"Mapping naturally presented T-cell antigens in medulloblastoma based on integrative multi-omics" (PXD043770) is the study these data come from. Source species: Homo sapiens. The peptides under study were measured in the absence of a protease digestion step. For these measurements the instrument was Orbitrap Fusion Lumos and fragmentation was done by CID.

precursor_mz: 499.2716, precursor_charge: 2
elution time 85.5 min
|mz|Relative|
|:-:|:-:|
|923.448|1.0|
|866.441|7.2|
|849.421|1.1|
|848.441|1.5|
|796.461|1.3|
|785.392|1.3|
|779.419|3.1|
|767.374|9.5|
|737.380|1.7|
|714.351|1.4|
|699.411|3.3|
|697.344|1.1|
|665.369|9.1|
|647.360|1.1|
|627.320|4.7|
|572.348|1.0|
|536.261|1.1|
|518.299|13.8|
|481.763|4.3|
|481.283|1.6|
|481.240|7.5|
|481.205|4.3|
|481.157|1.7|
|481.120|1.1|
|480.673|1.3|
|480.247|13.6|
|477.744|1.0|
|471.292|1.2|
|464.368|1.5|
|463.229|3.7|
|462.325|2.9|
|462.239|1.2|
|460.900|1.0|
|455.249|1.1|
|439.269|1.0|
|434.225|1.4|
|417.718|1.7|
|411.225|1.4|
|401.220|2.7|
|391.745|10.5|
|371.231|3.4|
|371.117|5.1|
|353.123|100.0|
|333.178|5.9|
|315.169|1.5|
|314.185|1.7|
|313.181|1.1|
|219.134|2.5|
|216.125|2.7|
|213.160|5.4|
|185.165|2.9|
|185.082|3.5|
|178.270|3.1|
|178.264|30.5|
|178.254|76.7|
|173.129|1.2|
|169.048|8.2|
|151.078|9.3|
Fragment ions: 219.13 is y2 +SL, 333.18 is y3 +N, 480.25 is y4 +F, 627.32 is y5 +F, 714.35 is y6 +S, 785.39 is y7 +A, 213.16 is b2 +VL, 371.23 is b4 +AS, 518.30 is b5 +F, 665.37 is b6 +F, 779.42 is b7 +N, 866.44 is b8 +S, 315.17 is y3-H2O, 462.24 is y4-H2O, 767.37 is y7-H2O, 647.36 is b6-H2O, 848.44 is b8-H2O, 849.42 is b8-NH3, 185.17 is a2
Sequence: VLASFFNSL
Match confidence: 95%
Other possibilities: none close
Theoretical neutral mass: 996.5280 Da
Organism: Homo sapiens
Precursor neutral mass: 996.529 Da